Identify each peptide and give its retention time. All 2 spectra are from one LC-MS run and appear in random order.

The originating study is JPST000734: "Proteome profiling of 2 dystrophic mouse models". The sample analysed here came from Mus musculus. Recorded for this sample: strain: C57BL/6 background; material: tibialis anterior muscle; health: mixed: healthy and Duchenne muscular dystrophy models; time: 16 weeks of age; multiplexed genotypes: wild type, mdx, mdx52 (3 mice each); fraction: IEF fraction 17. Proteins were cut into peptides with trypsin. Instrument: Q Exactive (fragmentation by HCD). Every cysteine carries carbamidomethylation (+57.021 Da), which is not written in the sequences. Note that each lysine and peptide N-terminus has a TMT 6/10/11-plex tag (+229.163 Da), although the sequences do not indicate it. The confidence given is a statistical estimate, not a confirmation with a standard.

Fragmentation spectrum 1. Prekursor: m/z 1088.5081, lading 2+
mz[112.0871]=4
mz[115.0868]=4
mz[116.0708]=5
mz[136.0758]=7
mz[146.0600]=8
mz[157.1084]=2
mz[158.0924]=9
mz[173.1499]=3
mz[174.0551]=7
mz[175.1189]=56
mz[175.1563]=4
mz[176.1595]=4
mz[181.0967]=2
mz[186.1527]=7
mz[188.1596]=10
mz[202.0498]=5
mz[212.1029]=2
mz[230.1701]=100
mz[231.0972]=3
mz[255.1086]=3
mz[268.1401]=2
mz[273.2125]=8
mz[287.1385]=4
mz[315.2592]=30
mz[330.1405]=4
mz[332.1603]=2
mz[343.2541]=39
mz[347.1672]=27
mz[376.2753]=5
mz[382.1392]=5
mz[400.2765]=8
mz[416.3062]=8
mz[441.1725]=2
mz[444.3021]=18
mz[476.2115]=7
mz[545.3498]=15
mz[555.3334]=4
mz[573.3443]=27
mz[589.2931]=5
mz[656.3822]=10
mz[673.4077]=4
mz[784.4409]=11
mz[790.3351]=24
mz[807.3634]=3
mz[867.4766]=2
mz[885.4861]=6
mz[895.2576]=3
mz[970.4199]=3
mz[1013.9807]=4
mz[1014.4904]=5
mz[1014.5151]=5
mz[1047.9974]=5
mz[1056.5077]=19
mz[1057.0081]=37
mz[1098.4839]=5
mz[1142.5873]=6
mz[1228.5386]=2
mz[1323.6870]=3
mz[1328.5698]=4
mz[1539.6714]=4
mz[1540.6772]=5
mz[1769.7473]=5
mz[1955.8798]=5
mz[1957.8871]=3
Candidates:
* LTEM[Oxidation]QTEQYW[Dioxidation]IEGDR: good
Peak labels: Imm-R-NH3 (112.0871); Imm-Y (136.0758); y1-H2O (157.1084); y1-NH3 (158.0924); y1 (175.1189); whole tag (230.1701); int. TE (231.0972); a1 (315.2592); y3-NH3 (330.1405); int. W[Dioxidation]I (332.1603); b1 (343.2541); y3 (347.1672); int. YW[Dioxidation] (382.1392); a2 (416.3062); b2 (444.3021); y4 (476.2115); a3 (545.3498); b3-H2O (555.3334); b3 (573.3443); y5 (589.2931); b4-CH4SO (656.3822); b5-CH4SO (784.4409); y6-NH3 (790.3351); y6 (807.3634); b6-CH4SO (885.4861); y7 (970.4199); prec-CH4SO++ (1056.5077); prec-CH4SO++ isotope (1057.0081); y8 (1098.4839); b8-CH4SO (1142.5873); y10 (1328.5698); y12-CH4SO (1539.6714); y12-CH4SO isotope (1540.6772)
RT: 46.4 min

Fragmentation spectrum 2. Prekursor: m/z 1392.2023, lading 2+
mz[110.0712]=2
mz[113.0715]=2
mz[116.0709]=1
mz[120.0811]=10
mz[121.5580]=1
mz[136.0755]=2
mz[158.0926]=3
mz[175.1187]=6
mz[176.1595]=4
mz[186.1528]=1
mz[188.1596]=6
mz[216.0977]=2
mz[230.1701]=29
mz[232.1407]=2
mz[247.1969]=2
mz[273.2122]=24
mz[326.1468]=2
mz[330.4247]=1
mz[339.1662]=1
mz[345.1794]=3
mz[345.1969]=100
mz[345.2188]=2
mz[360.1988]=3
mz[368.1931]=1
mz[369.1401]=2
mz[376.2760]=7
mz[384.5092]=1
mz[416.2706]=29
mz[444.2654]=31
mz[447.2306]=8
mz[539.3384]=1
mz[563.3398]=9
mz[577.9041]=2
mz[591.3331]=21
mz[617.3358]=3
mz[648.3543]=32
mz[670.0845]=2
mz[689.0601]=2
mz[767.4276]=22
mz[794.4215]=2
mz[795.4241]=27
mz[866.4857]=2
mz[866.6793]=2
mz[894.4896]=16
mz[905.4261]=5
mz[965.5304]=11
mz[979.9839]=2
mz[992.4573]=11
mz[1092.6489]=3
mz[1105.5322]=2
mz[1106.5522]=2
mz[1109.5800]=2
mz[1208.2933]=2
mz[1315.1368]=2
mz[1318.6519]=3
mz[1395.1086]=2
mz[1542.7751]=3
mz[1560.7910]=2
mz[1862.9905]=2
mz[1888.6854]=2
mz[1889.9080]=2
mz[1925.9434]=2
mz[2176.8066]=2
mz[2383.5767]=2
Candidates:
* DVFGFVAGSDQLNVISCQGLSQGR: firm
Peak labels: Imm-F (120.0811); y1-NH3 (158.0926); y1 (175.1187); int. SQ (216.0977); whole tag (230.1701); y2 (232.1407); b1 (345.1969); y3 (360.1988); a2 (416.2706); b2 (444.2654); y4 (447.2306); a3 (563.3398); b3 (591.3331); y6 (617.3358); b4 (648.3543); a5 (767.4276); b5 (795.4241); b6 (894.4896); y8 (905.4261); b7 (965.5304); y9 (992.4573); y10 (1105.5322); b9 (1109.5800); y12 (1318.6519); y14-NH3 (1542.7751); y18 (1889.9080)
RT: 59.0 min